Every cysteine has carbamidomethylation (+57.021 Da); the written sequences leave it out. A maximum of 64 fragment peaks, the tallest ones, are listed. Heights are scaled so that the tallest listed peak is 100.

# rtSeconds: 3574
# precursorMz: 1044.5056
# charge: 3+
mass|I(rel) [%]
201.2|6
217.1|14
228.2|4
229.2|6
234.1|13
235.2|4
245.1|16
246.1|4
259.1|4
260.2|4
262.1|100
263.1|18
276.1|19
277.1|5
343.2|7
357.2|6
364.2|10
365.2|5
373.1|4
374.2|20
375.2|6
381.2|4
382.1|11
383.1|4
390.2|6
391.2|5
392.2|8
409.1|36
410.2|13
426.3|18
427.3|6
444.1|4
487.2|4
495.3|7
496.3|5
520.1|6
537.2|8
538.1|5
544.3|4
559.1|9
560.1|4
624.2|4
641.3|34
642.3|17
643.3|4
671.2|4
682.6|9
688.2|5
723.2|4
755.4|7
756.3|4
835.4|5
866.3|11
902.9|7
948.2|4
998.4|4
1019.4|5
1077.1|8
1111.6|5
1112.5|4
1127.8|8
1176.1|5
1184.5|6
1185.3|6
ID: FNFQPMNTDEFINAVHDLNENPGINIK (near certain, 99%)
Mods: none | Chemical formula: C139H207N37O44S | Bond coverage: 11 of 26 | Organism: Bacillus subtilis | Precursor neutral mass: 3130.495 Da
Identified fragments:
| m/z | ion |
|---|---|
| 234.1 | a2+ |
| 245.1 | b2-NH3+ |
| 260.2 | y2+ |
| 262.1 | b2+ |
| 357.2 | y3-NH3+ |
| 374.2 | y3+ |
| 375.2 | y3+ iso1 |
| 381.2 | a3+ |
| 392.2 | b3-NH3+ |
| 409.1 | b3+ |
| 410.2 | b3+ iso1 |
| 537.2 | b4+ |
| 544.3 | y5+ |
| 641.3 | y6+ |
| 642.3 | y6+ iso1 |
| 682.6 | y12++ |
| 755.4 | y7+ |
| 756.3 | y7+ iso1 |
| 835.4 | b14++ |
| 1111.6 | y10+ |
| 1112.5 | y10+ iso1 |

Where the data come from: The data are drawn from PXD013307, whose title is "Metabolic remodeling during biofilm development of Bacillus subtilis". Sample organism: Bacillus subtilis subsp. subtilis NCIB 3610 = ATCC 6051 = DSM 10. Sample conditions: strain: NCIB 3610; material: pellicle biofilm cells; time: 32 h. Digestion was done with trypsin. Tandem mass spectra were obtained by HCD. Fragments were measured at unit resolution, so match them within 0.5 m/z.